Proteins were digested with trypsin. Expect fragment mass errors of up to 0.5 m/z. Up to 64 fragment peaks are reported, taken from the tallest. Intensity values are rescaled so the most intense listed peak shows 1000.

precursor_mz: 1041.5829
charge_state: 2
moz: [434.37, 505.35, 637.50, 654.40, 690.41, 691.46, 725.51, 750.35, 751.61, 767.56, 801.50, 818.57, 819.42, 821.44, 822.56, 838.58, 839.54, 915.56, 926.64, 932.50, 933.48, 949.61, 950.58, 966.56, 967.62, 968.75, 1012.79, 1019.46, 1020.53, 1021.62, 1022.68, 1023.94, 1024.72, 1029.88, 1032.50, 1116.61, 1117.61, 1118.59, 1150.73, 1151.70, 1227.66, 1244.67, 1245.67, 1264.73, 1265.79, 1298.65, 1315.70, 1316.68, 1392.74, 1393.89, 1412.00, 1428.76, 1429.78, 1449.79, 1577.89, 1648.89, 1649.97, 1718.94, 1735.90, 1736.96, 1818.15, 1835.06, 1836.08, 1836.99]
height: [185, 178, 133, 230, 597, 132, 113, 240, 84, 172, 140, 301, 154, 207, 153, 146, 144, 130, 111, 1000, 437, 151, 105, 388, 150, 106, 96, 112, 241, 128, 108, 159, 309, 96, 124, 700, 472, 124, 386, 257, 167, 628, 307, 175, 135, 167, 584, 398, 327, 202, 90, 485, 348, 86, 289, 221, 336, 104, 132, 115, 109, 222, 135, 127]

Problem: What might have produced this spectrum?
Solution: {"LAELNILAQALNQGQASVTK": "99%"}

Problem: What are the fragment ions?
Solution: 434.37 = y4 | 505.35 = y5 | 690.41 = y7 | 818.57 = y8 | 932.50 = y9 | 1116.61 = y11 | 1244.67 = y12 | 1315.70 = y13 | 1428.76 = y14 | 654.40 = b6 | 767.56 = b7 | 838.58 = b8 | 966.56 = b9 | 1150.73 = b11 | 1264.73 = b12 | 1392.74 = b13 | 1449.79 = b14 | 1577.89 = b15 | 1648.89 = b16 | 1735.90 = b17 | 1835.06 = b18 | 801.50 = y8-NH3 | 915.56 = y9-NH3 | 1227.66 = y12-NH3 | 1298.65 = y13-NH3 | 637.50 = b6-NH3 | 821.44 = b8-NH3 | 1020.53 = b10-NH3 | 1718.94 = b17-NH3 | 949.61 = b9-NH3 or y18^2 | 1032.50 = parent-H2O^2 | 691.46 = y7+i | 819.42 = y8+i | 933.48 = y9+i | 967.62 = b9+i | 1021.62 = b10-NH3+i | 1117.61 = y11+i | 1151.70 = b11+i | 1245.67 = y12+i | 1265.79 = b12+i | 1316.68 = y13+i | 1393.89 = b13+i | 1429.78 = y14+i | 1736.96 = b17+i | 1836.08 = b18+i

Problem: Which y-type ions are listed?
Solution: y4, y5, y7, y8, y9, y11, y12, y13 and y14.